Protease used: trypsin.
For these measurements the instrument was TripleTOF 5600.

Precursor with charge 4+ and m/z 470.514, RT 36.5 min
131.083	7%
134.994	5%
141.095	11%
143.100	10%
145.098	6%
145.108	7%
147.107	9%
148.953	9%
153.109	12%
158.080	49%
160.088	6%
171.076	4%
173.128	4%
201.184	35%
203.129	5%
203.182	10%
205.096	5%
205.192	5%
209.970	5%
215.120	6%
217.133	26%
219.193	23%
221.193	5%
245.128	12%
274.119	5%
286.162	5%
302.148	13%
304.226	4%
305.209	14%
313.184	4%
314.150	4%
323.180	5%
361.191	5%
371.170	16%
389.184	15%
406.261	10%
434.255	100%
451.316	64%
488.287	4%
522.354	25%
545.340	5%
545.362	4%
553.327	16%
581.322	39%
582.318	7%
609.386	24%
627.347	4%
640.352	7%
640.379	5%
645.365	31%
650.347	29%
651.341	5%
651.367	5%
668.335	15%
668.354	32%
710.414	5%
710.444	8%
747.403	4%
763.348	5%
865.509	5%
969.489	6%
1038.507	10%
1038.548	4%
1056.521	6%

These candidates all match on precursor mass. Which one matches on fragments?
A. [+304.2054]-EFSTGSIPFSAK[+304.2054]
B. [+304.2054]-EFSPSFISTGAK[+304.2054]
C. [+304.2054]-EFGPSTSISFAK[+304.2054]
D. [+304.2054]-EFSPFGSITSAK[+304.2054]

Answer D: [+304.2054]-EFSPFGSITSAK[+304.2054].

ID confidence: 99%
Assigned peaks: {"y1": 451.316, "y2": 522.354, "y3": 609.386, "b1": 434.255, "b2": 581.322, "b3": 668.354, "b6": 969.489, "b7": 1056.521, "b3-H2O": 650.347, "b4-H2O": 747.403, "a1": 406.261, "a2": 553.327, "int(FG)": 205.096, "int(PF-CO)": 217.133, "int(PF)": 245.128, "int(PFG)": 302.148, "int(SPFG)": 389.184, "whole tag": 305.209}